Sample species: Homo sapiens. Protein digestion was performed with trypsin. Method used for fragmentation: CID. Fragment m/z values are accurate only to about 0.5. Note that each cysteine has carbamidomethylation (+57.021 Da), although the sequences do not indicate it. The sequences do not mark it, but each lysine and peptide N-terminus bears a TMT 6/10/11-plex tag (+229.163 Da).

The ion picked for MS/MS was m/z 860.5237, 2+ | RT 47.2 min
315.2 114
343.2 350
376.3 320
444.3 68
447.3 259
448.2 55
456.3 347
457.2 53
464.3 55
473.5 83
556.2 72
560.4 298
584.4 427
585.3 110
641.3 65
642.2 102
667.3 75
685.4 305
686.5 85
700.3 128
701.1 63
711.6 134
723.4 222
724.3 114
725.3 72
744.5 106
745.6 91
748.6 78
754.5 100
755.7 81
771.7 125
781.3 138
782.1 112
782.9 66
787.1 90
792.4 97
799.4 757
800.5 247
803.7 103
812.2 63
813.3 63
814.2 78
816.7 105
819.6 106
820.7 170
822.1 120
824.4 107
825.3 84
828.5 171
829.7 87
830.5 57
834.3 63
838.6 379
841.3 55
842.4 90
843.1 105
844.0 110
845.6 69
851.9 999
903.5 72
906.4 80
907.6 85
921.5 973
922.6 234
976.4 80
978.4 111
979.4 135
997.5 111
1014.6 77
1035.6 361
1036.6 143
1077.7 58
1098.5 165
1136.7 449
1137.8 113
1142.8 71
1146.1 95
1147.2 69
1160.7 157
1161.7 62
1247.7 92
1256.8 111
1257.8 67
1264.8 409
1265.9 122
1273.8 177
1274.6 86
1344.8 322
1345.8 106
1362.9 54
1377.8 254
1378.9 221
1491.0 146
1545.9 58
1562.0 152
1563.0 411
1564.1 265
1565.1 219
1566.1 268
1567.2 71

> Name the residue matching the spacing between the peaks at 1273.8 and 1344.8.
Between the peaks lies a gap of 71.0, matching alanine (A), for which the residue mass is 71.0.

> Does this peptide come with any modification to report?
No modification to report.

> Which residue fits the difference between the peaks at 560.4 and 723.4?
Gap of 163.0 observed, consistent with residue mass 163.1 for tyrosine (Y).

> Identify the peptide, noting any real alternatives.
LLQTNPTYLAK
Chance of being right: 99%

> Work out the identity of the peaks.
376.3 = y1 | 447.3 = y2 | 560.4 = y3 | 723.4 = y4 | 824.4 = y5 | 921.5 = y6 | 1035.6 = y7 | 1136.7 = y8 | 1264.8 = y9 | 1377.8 = y10 | 343.2 = b1 | 456.3 = b2 | 584.4 = b3 | 685.4 = b4 | 799.4 = b5 | 997.5 = b7 | 1160.7 = b8 | 1273.8 = b9 | 1344.8 = b10 | 903.5 = y6-H2O | 1247.7 = y9-NH3 | 1142.8 = b8-H2O | 315.2 = a1 | 851.9 = precursor-H2O(2+) | 448.2 = y2 M+1 | 457.2 = b2 M+1 | 585.3 = b3 M+1 | 686.5 = b4 M+1 | 724.3 = y4 M+1 | 800.5 = b5 M+1 | 922.6 = y6 M+1 | 1036.6 = y7 M+1 | 1137.8 = y8 M+1 | 1161.7 = b8 M+1 | 1265.9 = y9 M+1 | 1274.6 = b9 M+1 | 1345.8 = b10 M+1 | 1378.9 = y10 M+1

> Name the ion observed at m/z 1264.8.
m/z 1264.8: y9, the last 9 residues (QTNPTYLAK), charge 1+.

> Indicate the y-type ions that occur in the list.
y1, y2, y3, y4, y5, y6, y7, y8, y9 and y10.

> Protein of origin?
Ras GTPase-activating-like protein IQGAP1 (IQGAP1, P46940), residues 978 to 988.

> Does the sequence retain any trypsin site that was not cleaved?
Zero missed sites.